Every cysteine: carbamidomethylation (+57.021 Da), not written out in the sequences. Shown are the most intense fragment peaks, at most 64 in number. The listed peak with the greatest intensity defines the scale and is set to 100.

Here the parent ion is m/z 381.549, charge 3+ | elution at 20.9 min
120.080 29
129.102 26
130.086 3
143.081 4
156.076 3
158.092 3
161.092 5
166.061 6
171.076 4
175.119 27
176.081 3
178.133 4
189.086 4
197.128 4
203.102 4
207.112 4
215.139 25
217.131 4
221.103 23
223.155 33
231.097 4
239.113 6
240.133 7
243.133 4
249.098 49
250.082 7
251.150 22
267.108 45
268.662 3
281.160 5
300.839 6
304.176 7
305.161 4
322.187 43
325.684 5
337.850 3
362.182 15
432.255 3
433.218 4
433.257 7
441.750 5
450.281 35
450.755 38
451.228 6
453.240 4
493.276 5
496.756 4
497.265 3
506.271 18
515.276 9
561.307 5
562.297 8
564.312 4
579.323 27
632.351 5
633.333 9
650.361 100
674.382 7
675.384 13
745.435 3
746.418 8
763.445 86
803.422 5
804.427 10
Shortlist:
1) LEHLAEKFR (likely)
2) LQ(deam)HLAEKFR (unlikely)
The fragments do not clearly separate these candidates.
Precursor neutral mass: 1141.625 Da
Labelled peaks for the leading candidate: y1 +R (175.119) | y2 +F (322.187) | y3 +K (450.281) | y4 +E (579.323) | y5 +A (650.361) | y5(2+) (325.684) | y6 +L (763.445) | y7(2+) +H (450.755) | y7(3+) (300.839) | y8(2+) +E (515.276) | b2 +LE (243.133) | b4 +HL (493.276) | b5 +A (564.312) | y1-NH3 (158.092) | y2-H2O (304.176) | y2-NH3 (305.161) | y3-NH3 (433.257) | y3-NH3(2+) (217.131) | y4-NH3 (562.297) | y4-H2O(2+) (281.160) | y5-H2O (632.351) | y5-NH3 (633.333) | y6-H2O (745.435) | y6-NH3 (746.418) | y7-H2O(2+) (441.750) | y8-H2O(2+) (506.271) | b3-H2O (362.182) | b7-NH3 (804.427) | a2 (215.139) | int(HL-CO) (223.155) | int(EH-CO) (239.113) | int(EH-H2O) (249.098) | int(HL) (251.150) | int(EH) (267.108) | int(EHLA) (451.228) | F immonium (120.080)

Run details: The specimen is from Homo sapiens. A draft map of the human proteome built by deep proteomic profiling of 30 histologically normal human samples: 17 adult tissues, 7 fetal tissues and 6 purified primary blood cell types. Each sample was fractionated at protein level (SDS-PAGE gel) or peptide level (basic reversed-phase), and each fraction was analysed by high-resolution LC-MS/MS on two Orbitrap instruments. Sample conditions: clinical group: histologically normal; time: fetal; material: heart; extract: basic reversed-phase peptide fractionation; method: basic reversed-phase fractionation, LTQ Orbitrap Elite; fraction: 07. The enzyme used for digestion was trypsin. Peptides were fragmented with HCD.